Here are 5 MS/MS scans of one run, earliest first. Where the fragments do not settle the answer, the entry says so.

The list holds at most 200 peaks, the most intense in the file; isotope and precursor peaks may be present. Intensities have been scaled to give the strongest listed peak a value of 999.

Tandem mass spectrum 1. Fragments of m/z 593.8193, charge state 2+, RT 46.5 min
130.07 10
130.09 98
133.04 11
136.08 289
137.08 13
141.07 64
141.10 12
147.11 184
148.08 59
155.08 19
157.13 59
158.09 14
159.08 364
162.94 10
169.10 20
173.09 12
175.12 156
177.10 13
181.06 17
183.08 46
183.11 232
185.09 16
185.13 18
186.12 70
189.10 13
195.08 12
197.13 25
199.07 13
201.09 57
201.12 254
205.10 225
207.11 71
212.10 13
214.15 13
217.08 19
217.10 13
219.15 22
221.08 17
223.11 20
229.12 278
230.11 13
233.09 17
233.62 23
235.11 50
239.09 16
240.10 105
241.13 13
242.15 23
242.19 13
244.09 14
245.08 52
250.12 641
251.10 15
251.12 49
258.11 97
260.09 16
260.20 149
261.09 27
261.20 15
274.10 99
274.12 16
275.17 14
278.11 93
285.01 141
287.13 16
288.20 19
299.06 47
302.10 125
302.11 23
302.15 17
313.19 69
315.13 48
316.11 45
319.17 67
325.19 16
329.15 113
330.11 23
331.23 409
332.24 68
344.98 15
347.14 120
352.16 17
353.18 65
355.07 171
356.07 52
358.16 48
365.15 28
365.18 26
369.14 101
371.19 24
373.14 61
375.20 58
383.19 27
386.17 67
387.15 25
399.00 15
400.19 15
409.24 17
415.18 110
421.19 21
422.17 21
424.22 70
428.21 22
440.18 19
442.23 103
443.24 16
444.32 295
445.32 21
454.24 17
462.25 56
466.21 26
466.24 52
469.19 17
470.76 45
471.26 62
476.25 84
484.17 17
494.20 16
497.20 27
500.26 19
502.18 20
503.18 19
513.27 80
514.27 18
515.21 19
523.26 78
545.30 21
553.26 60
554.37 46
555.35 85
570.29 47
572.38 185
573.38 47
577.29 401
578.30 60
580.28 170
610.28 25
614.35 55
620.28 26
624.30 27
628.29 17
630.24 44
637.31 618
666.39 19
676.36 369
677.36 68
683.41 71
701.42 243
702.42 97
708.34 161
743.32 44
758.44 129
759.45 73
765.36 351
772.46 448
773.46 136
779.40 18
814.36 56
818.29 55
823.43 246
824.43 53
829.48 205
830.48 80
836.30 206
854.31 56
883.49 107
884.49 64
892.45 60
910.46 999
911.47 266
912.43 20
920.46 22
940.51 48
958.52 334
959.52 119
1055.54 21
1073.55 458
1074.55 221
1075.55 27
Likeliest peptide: LDE[Carbamidomethyl]AEQLALK
Confidence: 35%
Next best: LDE[Carbamidomethyl]AEQIALK, probability 35%
The I/L forms fit the peaks equally well.
Assignments for the leading candidate:
* 147.11 = y1
* 260.20 = y2
* 331.23 = y3
* 444.32 = y4
* 572.38 = y5
* 701.42 = y6
* 772.46 = y7
* 958.52 = y8
* 1073.55 = y9
* 229.12 = b2
* 415.18 = b3
* 743.32 = b6
* 130.09 = y1-NH3
* 242.19 = y2-H2O
* 555.35 = y5-NH3
* 683.41 = y6-H2O
* 940.51 = y8-H2O
* 470.76 = y8-H2O²⁺
* 1055.54 = y9-H2O
* 201.12 = a2
* 313.19 = int QLA
* 329.15 = int AEQ
* 353.18 = int EQL-H2O
* 369.14 = int E[Carbamidomethyl]AE-H2O
* 371.19 = int EQL
* 373.14 = int DE[Carbamidomethyl]A
* 387.15 = int E[Carbamidomethyl]AE
* 442.23 = int AEQL
* 502.18 = int DE[Carbamidomethyl]AE
* 515.21 = int E[Carbamidomethyl]AEQ
* 261.20 = y2 iso1
* 332.24 = y3 iso1
* 443.24 = int AEQL iso1
* 445.32 = y4 iso1
* 573.38 = y5 iso1
* 702.42 = y6 iso1
* 773.46 = y7 iso1
* 959.52 = y8 iso1
* 1074.55 = y9 iso1
* 1075.55 = y9 iso2

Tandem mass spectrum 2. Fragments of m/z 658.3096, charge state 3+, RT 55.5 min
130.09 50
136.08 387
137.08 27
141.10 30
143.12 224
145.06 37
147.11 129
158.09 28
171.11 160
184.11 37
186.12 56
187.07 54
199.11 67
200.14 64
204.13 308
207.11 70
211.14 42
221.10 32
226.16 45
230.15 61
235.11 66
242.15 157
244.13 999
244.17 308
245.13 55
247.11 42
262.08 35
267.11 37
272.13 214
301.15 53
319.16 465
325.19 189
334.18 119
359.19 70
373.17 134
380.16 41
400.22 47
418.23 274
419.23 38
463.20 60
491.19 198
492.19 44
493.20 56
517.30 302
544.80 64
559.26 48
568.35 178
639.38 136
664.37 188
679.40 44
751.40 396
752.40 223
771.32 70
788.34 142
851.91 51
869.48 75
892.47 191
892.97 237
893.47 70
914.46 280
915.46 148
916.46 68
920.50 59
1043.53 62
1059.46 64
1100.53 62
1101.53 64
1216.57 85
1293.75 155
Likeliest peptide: [Carbamidomethyl]-DVTKEDQGEYSFVVDGK
Confidence: 70%
Assignments:
* 147.11 = y1
* 204.13 = y2
* 319.16 = y3
* 418.23 = y4
* 517.30 = y5
* 664.37 = y6
* 751.40 = y7
* 914.46 = y8
* 1100.53 = y10
* 272.13 = b2
* 373.17 = b3
* 1059.46 = b9
* 130.09 = y1-NH3
* 186.12 = y2-H2O
* 301.15 = y3-H2O
* 400.22 = y4-H2O
* 145.06 = a1
* 244.13 = a2
* 187.07 = int GE
* 207.11 = int SF-CO
* 230.15 = int TK
* 235.11 = int SF
* 334.18 = int SFV
* 359.19 = int TKE
* 136.08 = immonium Y
* 137.08 = immonium Y iso1
* 245.13 = a2 iso1
* 419.23 = y4 iso1
* 752.40 = y7 iso1
* 915.46 = y8 iso1
* 916.46 = y8 iso2
* 1101.53 = y10 iso1

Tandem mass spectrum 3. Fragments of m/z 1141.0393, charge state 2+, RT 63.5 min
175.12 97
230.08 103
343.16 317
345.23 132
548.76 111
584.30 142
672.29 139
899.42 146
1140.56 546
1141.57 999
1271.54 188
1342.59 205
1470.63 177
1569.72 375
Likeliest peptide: NDLQLQVQAEQDNLAD[Dehydrated]AEER
Confidence: 55%
Next best: NDLQLQVQAEQDNLADAE[Dehydrated]ER, probability 15%; NDLQLQVQAEQDNLADAEE[Dehydrated]R, probability 15%
Too few site-determining ions to place the modification firmly.
Assignments for the leading candidate:
* 175.12 = y1
* 672.29 = y6
* 899.42 = y8
* 1271.54 = y11
* 1342.59 = y12
* 1470.63 = y13
* 1569.72 = y14
* 230.08 = b2
* 343.16 = b3
* 584.30 = b5

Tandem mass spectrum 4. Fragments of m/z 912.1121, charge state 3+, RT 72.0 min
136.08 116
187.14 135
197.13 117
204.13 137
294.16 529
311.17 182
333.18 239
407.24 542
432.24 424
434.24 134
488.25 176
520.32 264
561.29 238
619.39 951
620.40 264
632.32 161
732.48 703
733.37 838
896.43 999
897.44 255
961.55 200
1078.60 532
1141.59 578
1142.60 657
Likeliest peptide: K[Formyl]HILVINDSQFDDEGVYTAEVEGK
Confidence: 80%
Next best: [Formyl]-KHILVINDSQFDDEGVYTAEVEGK, probability 10%
Too few site-determining ions to place the modification firmly.
Assignments for the leading candidate:
* 204.13 = y2
* 333.18 = y3
* 432.24 = y4
* 561.29 = y5
* 632.32 = y6
* 733.37 = y7
* 896.43 = y8
* 294.16 = b2
* 407.24 = b3
* 520.32 = b4
* 619.39 = b5
* 732.48 = b6
* 961.55 = b8
* 136.08 = immonium Y
* 620.40 = b5 iso1
* 897.44 = y8 iso1

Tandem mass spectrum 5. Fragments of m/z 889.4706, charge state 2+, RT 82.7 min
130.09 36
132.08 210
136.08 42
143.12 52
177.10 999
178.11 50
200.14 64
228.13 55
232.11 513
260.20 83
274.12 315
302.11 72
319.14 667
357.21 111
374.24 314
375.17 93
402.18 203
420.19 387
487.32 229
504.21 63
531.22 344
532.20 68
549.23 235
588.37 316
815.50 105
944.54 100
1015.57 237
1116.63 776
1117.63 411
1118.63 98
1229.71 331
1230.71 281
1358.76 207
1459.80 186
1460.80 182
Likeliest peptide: [Carbamidomethyl]-FNTEITAENLTINLK
Confidence: 60%
Assignments:
* 260.20 = y2
* 374.24 = y3
* 487.32 = y4
* 588.37 = y5
* 815.50 = y7
* 944.54 = y8
* 1015.57 = y9
* 1116.63 = y10
* 1229.71 = y11
* 1358.76 = y12
* 1459.80 = y13
* 319.14 = b2
* 420.19 = b3
* 549.23 = b4
* 130.09 = y1-NH3
* 357.21 = y3-NH3
* 302.11 = b2-NH3
* 402.18 = b3-H2O
* 531.22 = b4-H2O
* 532.20 = b4-NH3
* 177.10 = a1
* 200.14 = int NL-CO
* 228.13 = int NL
* 178.11 = a1 iso1
* 1117.63 = y10 iso1
* 1118.63 = y10 iso2
* 1230.71 = y11 iso1
* 1460.80 = y13 iso1

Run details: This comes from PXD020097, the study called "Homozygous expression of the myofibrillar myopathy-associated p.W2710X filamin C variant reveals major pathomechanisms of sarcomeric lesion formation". Sampled organism(s): Mus musculus. Laser microdissection of type I and II soleus fiber sarcoplasm; formic acid lysis, reduction/alkylation, tryptic digestion; ~200 ng peptides on UltiMate 3000 nano LC coupled to Q Exactive, label-free DDA; Mascot search, spectral counting. The sample: material: soleus muscle fiber sarcoplasm, laser-microdissected; extract: tryptic digest. Cleaved with trypsin. The data come from Q Exactive.